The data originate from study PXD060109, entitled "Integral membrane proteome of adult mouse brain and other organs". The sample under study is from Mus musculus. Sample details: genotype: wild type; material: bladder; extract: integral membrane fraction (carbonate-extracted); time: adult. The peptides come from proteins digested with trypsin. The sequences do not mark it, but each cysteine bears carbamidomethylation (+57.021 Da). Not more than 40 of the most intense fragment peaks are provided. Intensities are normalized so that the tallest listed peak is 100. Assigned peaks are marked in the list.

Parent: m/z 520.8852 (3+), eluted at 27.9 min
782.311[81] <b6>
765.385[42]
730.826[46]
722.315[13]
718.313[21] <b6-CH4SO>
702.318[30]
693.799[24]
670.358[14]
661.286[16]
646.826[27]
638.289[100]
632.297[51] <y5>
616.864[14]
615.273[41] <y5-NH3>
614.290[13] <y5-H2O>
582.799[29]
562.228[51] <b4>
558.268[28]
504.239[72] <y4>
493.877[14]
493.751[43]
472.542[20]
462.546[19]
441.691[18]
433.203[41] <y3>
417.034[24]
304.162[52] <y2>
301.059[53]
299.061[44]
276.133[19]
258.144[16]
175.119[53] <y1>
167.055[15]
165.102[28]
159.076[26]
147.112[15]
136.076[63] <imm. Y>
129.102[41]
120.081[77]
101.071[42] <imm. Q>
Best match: M(ox)REEYGM(ox)QAEER
Confidence: 99%
Mods: oxidation on M1 and oxidation on M7 | Chemical formula: C61H97N19O25S2 | Calculated monoisotopic mass: 1559.6344 Da | Intensity explained: 40% | Bond coverage: 7 of 11 | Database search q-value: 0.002 | Protein's organism: Mus musculus